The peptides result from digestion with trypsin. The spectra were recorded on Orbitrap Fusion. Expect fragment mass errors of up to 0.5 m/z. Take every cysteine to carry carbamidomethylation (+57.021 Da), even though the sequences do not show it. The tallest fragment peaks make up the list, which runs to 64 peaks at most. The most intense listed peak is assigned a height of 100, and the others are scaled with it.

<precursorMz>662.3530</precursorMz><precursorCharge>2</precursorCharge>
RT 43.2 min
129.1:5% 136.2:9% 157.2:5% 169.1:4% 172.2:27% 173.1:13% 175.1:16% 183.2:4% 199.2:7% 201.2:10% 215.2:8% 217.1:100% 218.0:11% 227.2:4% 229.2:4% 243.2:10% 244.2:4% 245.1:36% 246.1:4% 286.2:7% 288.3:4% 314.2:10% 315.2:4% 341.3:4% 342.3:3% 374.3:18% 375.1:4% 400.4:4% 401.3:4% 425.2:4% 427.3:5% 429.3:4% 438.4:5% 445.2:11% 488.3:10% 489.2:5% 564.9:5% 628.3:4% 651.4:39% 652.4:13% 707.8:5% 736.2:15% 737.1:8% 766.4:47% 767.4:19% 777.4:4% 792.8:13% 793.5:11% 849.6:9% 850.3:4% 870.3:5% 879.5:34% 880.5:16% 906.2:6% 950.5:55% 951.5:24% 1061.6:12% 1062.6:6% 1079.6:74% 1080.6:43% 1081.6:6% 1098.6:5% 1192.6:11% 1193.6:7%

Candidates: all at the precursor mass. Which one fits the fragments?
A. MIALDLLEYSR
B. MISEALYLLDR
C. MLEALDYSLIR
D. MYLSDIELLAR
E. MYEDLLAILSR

Final answer: C, MLEALDYSLIR.

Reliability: 99%
Peak labels:
m/z 175.1: y_1 +R
m/z 288.3: y_2 +I
m/z 401.3: y_3 +L
m/z 488.3: y_4 +S
m/z 651.4: y_5 +Y
m/z 766.4: y_6 +D
m/z 879.5: y_7 +L
m/z 950.5: y_8 +A
m/z 1079.6: y_9 +E
m/z 1192.6: y_10 +L
m/z 245.1: b_2 +ML
m/z 374.3: b_3 +E
m/z 445.2: b_4 +A
m/z 1061.6: y_9-18
m/z 227.2: b_2-18
m/z 427.3: b_4-18
m/z 217.1: a_2
m/z 136.2: Imm-Y
m/z 375.1: b_3 iso1
m/z 652.4: y_5 iso1
m/z 767.4: y_6 iso1
m/z 880.5: y_7 iso1
m/z 951.5: y_8 iso1
m/z 1080.6: y_9 iso1
m/z 1193.6: y_10 iso1